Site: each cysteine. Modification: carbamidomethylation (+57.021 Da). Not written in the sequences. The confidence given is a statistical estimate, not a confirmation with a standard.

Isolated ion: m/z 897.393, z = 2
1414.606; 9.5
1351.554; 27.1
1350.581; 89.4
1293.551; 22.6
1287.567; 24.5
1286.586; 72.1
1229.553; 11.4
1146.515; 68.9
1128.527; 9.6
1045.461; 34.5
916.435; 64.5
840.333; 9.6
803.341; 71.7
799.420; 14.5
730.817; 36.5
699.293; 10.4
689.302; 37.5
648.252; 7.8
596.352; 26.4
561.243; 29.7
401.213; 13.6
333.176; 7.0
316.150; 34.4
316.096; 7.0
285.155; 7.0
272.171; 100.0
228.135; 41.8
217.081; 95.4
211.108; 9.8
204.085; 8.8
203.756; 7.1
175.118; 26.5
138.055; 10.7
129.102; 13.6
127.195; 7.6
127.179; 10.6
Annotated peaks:
m/z 175.12: y1
m/z 272.17: y2
m/z 401.21: y3
m/z 561.24: y4
m/z 689.30: y5
m/z 803.34: y6
m/z 916.44: y7
m/z 1045.46: y8
m/z 1146.52: y9
m/z 1293.55: y10
m/z 1350.58: y11
m/z 217.08: b2
m/z 316.15: b3
m/z 1229.55: y10-CH4SO
m/z 730.82: y12-H2O++
m/z 228.14: int(VQ)
m/z 285.16: int(VQG)
Candidates, best first: {"SEVQGM(+15.99)TELNQCEPR": "99%"}
Modified residues: oxidation on M6
Calculated monoisotopic mass: 1792.7720 Da
Explained intensity: 73%
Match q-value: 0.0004
From protein: E1 ubiquitin-activating enzyme (UBA1, A0A2B4S6K8)
Location: 257-271
Protein's organism: Stylophora pistillata
Observed mass: 1792.771 Da
Cleavage: one end was not made by the enzyme

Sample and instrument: Digestion protease: trypsin. Fragmentation mode: HCD.